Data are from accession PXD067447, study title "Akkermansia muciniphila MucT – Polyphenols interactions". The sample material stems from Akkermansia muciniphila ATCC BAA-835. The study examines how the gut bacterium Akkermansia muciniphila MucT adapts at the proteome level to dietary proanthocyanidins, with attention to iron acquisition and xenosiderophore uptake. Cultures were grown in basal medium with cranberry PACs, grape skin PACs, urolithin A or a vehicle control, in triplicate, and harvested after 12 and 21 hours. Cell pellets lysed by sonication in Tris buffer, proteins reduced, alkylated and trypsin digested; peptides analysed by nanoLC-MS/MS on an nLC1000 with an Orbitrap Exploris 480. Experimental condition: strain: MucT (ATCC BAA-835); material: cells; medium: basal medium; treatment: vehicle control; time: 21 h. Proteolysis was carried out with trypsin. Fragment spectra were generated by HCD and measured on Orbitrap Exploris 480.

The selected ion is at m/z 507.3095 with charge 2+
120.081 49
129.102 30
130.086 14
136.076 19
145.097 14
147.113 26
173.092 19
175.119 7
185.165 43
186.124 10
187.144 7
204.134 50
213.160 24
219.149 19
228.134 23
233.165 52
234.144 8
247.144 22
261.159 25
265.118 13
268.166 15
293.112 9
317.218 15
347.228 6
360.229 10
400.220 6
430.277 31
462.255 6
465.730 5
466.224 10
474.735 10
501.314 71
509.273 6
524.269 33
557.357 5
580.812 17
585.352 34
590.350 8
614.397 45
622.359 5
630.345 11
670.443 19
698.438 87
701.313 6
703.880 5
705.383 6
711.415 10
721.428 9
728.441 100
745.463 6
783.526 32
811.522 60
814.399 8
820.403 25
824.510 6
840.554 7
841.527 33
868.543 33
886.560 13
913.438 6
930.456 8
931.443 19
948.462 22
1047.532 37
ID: ATINLALAAR [almost certain]
Mods: none; Theoretical neutral mass: 1012.6029 Da; Mass error: +1.5 ppm; Matched intensity: 25%; Bond coverage: 6 of 9; Protein: ATPase associated with various cellular activities AAA_3 (Amuc_1781, B2UMP3); Protein's organism: Akkermansia muciniphila
Fragment ions: 145.097 = a2, 173.092 = b2, 175.119 = y1, 268.166 = b3-H2O, 400.220 = b4, 430.277 = y4, 501.314 = y5, 614.397 = y6, 711.415 = y7-NH3, 728.441 = y7, 841.527 = y8
Looks chimeric with: IRAMLLLGK, 2+, precursor 507.83. Ions: 147.113 = y1, 204.134 = y2, 317.218 = y3, 585.352 = b5, 698.438 = b6, 745.463 = y7, 811.522 = b7, 868.543 = b8